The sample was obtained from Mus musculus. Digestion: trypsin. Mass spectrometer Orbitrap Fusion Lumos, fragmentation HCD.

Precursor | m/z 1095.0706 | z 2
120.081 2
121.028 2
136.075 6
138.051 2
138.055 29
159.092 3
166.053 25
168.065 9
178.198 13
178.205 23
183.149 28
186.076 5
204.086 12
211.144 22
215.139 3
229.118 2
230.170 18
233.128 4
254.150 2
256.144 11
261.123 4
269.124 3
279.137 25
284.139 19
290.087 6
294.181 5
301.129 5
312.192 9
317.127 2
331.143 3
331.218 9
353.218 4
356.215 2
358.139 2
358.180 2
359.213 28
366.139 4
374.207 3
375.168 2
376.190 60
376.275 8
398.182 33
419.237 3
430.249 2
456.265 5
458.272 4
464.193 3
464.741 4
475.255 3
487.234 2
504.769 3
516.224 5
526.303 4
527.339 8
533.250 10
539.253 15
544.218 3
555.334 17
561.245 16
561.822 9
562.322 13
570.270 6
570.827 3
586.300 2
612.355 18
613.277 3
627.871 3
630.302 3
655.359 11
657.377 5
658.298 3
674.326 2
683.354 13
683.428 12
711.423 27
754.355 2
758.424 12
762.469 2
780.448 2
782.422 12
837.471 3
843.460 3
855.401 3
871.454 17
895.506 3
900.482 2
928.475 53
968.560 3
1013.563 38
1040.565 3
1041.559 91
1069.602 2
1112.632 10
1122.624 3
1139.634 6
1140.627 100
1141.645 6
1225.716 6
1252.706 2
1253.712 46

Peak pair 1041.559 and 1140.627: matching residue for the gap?
A residue mass of 99.068, that of valine (V), matches the observed gap of 99.068.

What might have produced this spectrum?
1. [+229.1629]-EPVGVC[+57.0215]GIVIPWNYPLM[+15.9949]	firm, 99%

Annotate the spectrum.
166.053: y1 | 279.137: y2 | 376.190: y3 | 539.253: y4 | 359.213: b1 | 456.265: b2 | 555.334: b3 | 612.355: b4 | 711.423: b5 | 871.454: b6 | 928.475: b7 | 1041.559: b8 | 1140.627: b9 | 1253.712: b10 | 215.139: y2-64 | 312.192: y3-64 | 358.180: y3-18 | 475.255: y4-64 | 1122.624: b9-18 | 331.218: a1 | 527.339: a3 | 683.428: a5 | 843.460: a6 | 900.482: a7 | 1013.563: a8 | 1112.632: a9 | 1225.716: a10 | 183.149: internal-IP-28 | 211.144: internal-IP | 233.128: internal-YP-28 | 254.150: internal-PVG | 256.144: internal-PW-28 | 261.123: internal-YP | 284.139: internal-PW | 301.129: internal-WN | 317.127: internal-GVC[+57.0215] | 331.143: internal-C[+57.0215]GI | 353.218: internal-PVGV | 374.207: internal-YPL | 375.168: internal-NYP | 398.182: internal-PWN | 464.193: internal-WNY | 561.245: internal-PWNY | 570.270: internal-PVGVC[+57.0215]G | 658.298: internal-PWNYP | 136.075: imm. Y | 159.092: imm. W | 230.170: intact tag

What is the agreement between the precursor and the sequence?
m/z (calc) = 1095.0705; error = +0.1 ppm.

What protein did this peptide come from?
Cytosolic 10-formyltetrahydrofolate dehydrogenase (Aldh1l1, Q8R0Y6), residues 562 to 578.

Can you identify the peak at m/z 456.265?
The peak at m/z 456.265 belongs to b2, i.e. the first 2 residues (EP), charge 1+.

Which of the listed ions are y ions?
y1, y2, y3 and y4.